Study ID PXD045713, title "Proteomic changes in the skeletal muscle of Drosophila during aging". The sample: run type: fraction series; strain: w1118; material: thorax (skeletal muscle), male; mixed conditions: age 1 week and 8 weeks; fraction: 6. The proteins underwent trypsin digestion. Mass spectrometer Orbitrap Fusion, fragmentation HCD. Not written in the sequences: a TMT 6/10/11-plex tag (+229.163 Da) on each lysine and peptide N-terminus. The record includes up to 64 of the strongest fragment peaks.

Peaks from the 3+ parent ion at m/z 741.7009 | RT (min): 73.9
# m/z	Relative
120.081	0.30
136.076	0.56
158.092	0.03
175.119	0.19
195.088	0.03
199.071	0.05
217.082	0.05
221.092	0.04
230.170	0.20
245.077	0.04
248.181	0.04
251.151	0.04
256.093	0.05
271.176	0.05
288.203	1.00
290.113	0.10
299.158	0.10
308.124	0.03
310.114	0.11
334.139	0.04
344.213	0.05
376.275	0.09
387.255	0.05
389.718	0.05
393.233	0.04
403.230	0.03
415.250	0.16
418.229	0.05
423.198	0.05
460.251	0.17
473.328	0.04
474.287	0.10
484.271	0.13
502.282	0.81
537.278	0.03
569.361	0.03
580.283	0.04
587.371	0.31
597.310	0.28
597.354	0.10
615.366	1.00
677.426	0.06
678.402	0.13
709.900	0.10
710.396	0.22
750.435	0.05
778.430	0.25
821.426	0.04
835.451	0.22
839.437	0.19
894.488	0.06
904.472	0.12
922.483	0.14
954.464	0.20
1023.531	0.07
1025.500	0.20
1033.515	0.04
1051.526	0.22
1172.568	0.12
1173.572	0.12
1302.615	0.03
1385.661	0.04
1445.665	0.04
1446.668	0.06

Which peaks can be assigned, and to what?
y1 +R at 175.119 | y2 +L at 288.203 | y3 +D at 403.230 | y4 +G at 460.251 | y5 +H at 597.310 | y5(2+) at 299.158 | y6 +L at 710.396 | y7 +E at 839.437 | y8 +D at 954.464 | y9 +A at 1025.500 | y10 +F at 1172.568 | y13 +GSE at 1445.665 | b2 +GG at 344.213 | b3 +A at 415.250 | b4 +S at 502.282 | b5 +I at 615.366 | b6 +Y at 778.430 | b7 +G at 835.451 | b8 +S at 922.483 | b9 +E at 1051.526 | y1-17 at 158.092 | y2-17 at 271.176 | y5-17 at 580.283 | y7-18 at 821.426 | b4-18 at 484.271 | b5-18 at 597.354 | b8-18 at 904.472 | b9-18 at 1033.515 | a3 at 387.255 | a4 at 474.287 | a5 at 587.371 | a6 at 750.435 | a8 at 894.488 | a9 at 1023.531 | internal-HG at 195.088 | internal-SE-18 at 199.071 | internal-SE at 217.082 | internal-YG at 221.092 | internal-DE at 245.077 | internal-LH at 251.151 | internal-YGS-18 at 290.113 | internal-YGS at 308.124 | internal-HGD at 310.114 | internal-FAD at 334.139 | internal-LHGD at 423.198 | imm. F at 120.081 | imm. Y at 136.076 | tag ion at 230.170 | y10 iso1 at 1173.572 | y13 iso1 at 1446.668

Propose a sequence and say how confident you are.
1. GGASIYGSEFADELHGDLR, probability 99%

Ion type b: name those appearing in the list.
b2, b3, b4, b5, b6, b7, b8 and b9.

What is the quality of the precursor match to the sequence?
The calculated m/z equals 741.7008; accordingly, the error equals +0.1 ppm.